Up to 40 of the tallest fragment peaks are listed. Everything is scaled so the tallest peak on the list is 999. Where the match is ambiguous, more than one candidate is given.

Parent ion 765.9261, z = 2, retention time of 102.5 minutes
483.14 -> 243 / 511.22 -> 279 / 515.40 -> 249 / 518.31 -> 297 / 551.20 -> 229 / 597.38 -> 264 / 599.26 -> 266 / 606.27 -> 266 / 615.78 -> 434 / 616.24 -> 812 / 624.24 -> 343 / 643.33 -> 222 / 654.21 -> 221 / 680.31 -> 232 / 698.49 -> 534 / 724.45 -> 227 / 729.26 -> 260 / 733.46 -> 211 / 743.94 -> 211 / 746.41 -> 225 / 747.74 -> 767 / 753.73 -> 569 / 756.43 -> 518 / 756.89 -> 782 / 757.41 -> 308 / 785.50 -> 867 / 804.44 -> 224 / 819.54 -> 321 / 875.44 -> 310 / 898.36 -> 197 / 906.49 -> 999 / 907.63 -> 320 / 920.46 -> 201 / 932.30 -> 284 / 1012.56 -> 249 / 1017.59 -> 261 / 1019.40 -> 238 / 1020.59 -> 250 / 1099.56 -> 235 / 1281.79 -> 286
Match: VGQFSNLSPVELLK (high)
Mods: none; Formula: C70H115N17O21; Calculated monoisotopic mass: 1529.8453 Da; Cleavages seen: 6 of 13; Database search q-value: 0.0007; Measured neutral mass: 1529.838 Da; Residues whose order the peaks leave open: V1-Q3, P9-K14
Ion assignments:
483.14 -> 243 none / 511.22 -> 279 none / 515.40 -> 249 none / 518.31 -> 297 none / 551.20 -> 229 none / 597.38 -> 264 none / 599.26 -> 266 none / 606.27 -> 266 none / 615.78 -> 434 none / 616.24 -> 812 b6-NH3 / 624.24 -> 343 y11 2+ / 643.33 -> 222 none / 654.21 -> 221 none / 680.31 -> 232 none / 698.49 -> 534 y6 / 724.45 -> 227 none / 729.26 -> 260 b7-NH3 / 733.46 -> 211 none / 743.94 -> 211 none / 746.41 -> 225 b7 / 747.74 -> 767 none / 753.73 -> 569 none / 756.43 -> 518 none / 756.89 -> 782 precursor-H2O 2+ / 757.41 -> 308 none / 785.50 -> 867 y7 / 804.44 -> 224 none / 819.54 -> 321 none / 875.44 -> 310 none / 898.36 -> 197 y8 / 906.49 -> 999 none / 907.63 -> 320 none / 920.46 -> 201 none / 932.30 -> 284 none / 1012.56 -> 249 y9 / 1017.59 -> 261 none / 1019.40 -> 238 none / 1020.59 -> 250 none / 1099.56 -> 235 y10 / 1281.79 -> 286 none

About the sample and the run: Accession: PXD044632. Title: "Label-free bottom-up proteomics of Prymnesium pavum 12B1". The sample derives from Prymnesium parvum. Experimental condition: strain: 12B1; material: lyophilized cell pellet; extract: tryptic peptides (urea/SDS lysate). Proteins were proteolysed with trypsin. Mass spectrometer: Orbitrap Fusion. Fragmentation method: CID. Expect fragment mass errors of up to 0.5 m/z.